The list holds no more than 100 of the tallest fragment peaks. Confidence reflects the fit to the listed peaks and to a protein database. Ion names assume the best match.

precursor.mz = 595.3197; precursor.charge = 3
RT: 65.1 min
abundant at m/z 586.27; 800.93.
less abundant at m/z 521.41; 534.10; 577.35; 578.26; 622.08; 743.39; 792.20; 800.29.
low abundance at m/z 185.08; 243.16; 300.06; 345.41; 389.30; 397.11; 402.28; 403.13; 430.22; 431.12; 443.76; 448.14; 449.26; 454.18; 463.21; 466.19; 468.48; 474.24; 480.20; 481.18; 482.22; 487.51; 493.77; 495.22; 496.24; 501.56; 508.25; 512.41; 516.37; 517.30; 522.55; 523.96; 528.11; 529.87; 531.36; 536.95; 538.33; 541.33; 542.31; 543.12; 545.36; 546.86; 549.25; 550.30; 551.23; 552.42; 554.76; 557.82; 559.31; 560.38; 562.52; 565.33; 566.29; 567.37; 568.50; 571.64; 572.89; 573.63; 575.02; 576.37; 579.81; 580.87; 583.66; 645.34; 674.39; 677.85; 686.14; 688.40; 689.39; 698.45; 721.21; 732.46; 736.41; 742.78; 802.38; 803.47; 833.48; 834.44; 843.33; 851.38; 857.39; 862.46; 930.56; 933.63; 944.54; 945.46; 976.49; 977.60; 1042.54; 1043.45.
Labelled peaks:
m/z 586.27: y10++
m/z 800.29: y14++
m/z 577.35: y10-H2O++
m/z 534.10: y14+++
m/z 622.08: y11++
m/z 743.39: y13++
m/z 501.56: y8++
m/z 536.95: y9++
m/z 645.34: y5
m/z 542.31: b5
m/z 482.22: y4
m/z 185.08: b2
m/z 300.06: b3
Plausible peptides:
#1 AIDNQAVADKLYHGLR [0.99]
Molecular formula: C78H126N24O24
Mass error: -0.2 ppm
Matched intensity: 28%
Backbone bonds with an ion: 8 of 15
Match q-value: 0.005
Precursor neutral mass: 1782.937 Da
Specificity: one end was not made by the enzyme

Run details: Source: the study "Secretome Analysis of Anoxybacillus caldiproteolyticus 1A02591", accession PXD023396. Organism(s): Thermaerobacillus caldiproteolyticus. Culture supernatant after 12 h at 55°C in casein medium; proteins precipitated with TCA/acetone, denatured in guanidine-HCl, reduced, alkylated, trypsin digested, ZipTip C18 desalted; LC-MS/MS on LTQ Orbitrap Elite. Experimental condition: strain: 1A02591; material: culture supernatant (secretome); medium: casein medium (0.3% casein, 0.2% yeast extract, artificial seawater, pH 7.5); time: 12 h growth at 55°C; extract: TCA/acetone precipitated proteins, trypsin digest; genome: JAEILW000000000. For digestion, trypsin was used. The peptide ions were fragmented by CID; the mass spectrometer was LTQ Orbitrap Elite. Expect fragment mass errors of up to 0.5 m/z.